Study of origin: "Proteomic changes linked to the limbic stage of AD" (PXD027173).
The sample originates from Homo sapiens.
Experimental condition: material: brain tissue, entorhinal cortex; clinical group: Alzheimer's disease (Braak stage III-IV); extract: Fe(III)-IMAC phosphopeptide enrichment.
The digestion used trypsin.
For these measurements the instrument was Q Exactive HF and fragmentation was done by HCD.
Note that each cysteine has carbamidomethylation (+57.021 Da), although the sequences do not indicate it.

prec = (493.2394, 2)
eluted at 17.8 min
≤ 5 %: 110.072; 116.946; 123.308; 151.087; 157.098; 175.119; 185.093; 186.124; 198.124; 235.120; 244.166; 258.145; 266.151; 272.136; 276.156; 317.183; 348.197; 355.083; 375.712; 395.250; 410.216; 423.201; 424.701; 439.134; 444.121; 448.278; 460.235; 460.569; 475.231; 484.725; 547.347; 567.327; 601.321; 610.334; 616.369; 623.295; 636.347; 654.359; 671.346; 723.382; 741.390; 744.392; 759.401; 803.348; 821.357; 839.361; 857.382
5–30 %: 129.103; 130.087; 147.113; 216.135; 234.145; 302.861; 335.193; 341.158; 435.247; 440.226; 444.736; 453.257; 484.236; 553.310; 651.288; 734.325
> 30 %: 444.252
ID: RDS[+79.9663]VLTSK (very strong)
Modified residues: phosphorylation on S3 | Molecular formula: C37H69N12O17P | Mass error: +0.1 ppm | Backbone bonds with an ion: 6 of 7 | Source protein: DnaJ homolog subfamily C member 8 (DNAJC8, O75937) | Organism: Homo sapiens | Order taken from the database: R1-D2
Peak identities: y(1)-H2O+ (129.103), y(1)-NH3+ (130.087), y(1)+ (147.113), y(2)-H2O+ (216.135), y(2)+ (234.145), b(2)+ (272.136), y(3)-H2O+ (317.183), y(3)+ (335.193), b(3)-H3PO4+ (341.158), b(3)+ (439.134), b(4)-H3PO4+ (440.226), p-H3PO4++ (444.252), y(4)+ (448.278), p-H2O++ (484.236), p-NH3++ (484.725), y(5)+ (547.347), b(5)-H3PO4+ (553.310), y(6)-H3PO4+ (616.369), a(5)+ (623.295), b(5)+ (651.288), b(6)-H3PO4+ (654.359), b(6)-H2O+ (734.325), b(7)-H3PO4+ (741.390), b(7)-H2O+ (821.357), b(7)+ (839.361)